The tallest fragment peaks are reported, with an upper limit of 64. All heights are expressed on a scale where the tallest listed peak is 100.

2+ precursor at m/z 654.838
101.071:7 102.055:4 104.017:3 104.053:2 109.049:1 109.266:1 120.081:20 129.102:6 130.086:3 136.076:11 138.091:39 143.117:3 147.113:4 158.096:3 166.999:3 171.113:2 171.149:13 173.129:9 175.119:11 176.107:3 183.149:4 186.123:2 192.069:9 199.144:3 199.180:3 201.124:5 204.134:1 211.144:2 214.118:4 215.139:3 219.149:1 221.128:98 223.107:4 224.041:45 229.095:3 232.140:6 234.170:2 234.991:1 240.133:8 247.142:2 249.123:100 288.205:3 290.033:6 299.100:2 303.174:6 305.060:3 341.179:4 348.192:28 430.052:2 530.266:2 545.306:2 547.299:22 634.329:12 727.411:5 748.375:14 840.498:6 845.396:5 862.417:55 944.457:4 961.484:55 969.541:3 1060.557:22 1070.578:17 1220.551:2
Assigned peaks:
| m/z | ion |
|---|---|
| 175.12 | y1 |
| 232.14 | y2 |
| 303.17 | y3 |
| 547.30 | y5 |
| 634.33 | y6 |
| 748.38 | y7 |
| 862.42 | y8 |
| 961.48 | y9 |
| 1060.56 | y10 |
| 249.12 | b2 |
| 348.19 | b3 |
| 845.40 | y8-NH3 |
| 944.46 | y9-NH3 |
| 221.13 | a2 |
| 171.15 | internal VV-CO |
| 186.12 | internal VN-CO |
| 199.14 | internal VV |
| 214.12 | internal VN |
| 219.15 | internal FV-CO |
| 229.10 | internal NN |
| 247.14 | internal FV |
| 120.08 | immonium F |
Call: TFVVNNSPFAGR
Conf.: 99%
Modified residues: none | Molecular formula: C59H89N17O17 | Monoisotopic mass: 1307.6622 Da | Explained intensity: 66% | Cleavages seen: 9 of 11 | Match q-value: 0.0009 | Protein match: Large ribosomal subunit assembly factor BipA (bipA, O07631) | Position in protein: 312-323 | Organism: Bacillus subtilis | Neutral mass: 1307.661 Da | Order not fixed by the main ion series: T1-F2, P8-F9

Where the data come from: Organism: Bacillus subtilis subsp. subtilis str. 168. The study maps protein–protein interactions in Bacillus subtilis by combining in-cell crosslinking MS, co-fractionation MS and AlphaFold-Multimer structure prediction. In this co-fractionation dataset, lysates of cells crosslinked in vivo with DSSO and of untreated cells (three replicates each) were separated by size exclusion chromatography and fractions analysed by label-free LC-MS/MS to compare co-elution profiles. Sample conditions: strain: 168. Proteins were digested with trypsin. Acquisition instrument: Q Exactive.